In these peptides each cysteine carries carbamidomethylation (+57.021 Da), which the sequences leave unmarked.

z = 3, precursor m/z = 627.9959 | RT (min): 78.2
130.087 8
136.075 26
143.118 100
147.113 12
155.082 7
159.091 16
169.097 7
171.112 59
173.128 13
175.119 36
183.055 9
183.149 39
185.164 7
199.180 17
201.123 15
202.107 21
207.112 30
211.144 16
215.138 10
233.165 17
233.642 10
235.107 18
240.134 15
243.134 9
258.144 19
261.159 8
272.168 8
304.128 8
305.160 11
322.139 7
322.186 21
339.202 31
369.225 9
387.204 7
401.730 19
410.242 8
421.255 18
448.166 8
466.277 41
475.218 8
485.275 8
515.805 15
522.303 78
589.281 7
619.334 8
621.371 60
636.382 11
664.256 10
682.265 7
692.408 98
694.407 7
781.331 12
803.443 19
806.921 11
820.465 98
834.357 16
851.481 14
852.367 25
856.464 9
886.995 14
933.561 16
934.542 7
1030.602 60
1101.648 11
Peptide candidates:
#1 AVSFSSSDAPIQAVTVFR (99%)
Mods: none; Monoisotopic mass: 1880.9632 Da; Intensity explained: 72%; Order not shown by the fragments: A1-V2, F4-D8, P10-I11
Peaks accounted for: 143.118 [a2], 820.465 [y7], 692.408 [y6], 522.303 [y4], 621.371 [y5], 1030.602 [y9], 171.112 [b2], 183.149 [internal PI-28], 175.119 [y1], 339.202 [internal PIQ], 207.112 [internal SF-28], 852.367 [b9], 322.186 [y2], 258.144 [b3], 401.730 [y7-18^2], 803.443 [y7-17], 235.107 [internal SF], 421.255 [y3], 211.144 [internal PI], 834.357 [b9-18], 240.134 [b3-18], 515.805 [y9^2], 201.123 [internal VT], 173.128 [internal VT-28], 781.331 [b8], 305.160 [y2-17], 1101.648 [y10], 304.128 [internal SFS-18], 387.204 [b4-18], 322.139 [internal SFS], 169.097 [internal AP]

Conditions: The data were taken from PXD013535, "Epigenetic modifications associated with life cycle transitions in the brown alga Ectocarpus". Species of origin: Ectocarpus siliculosus. Peptides were produced with trypsin as the protease. The spectra come from Q Exactive HF-X, and fragmentation was by HCD.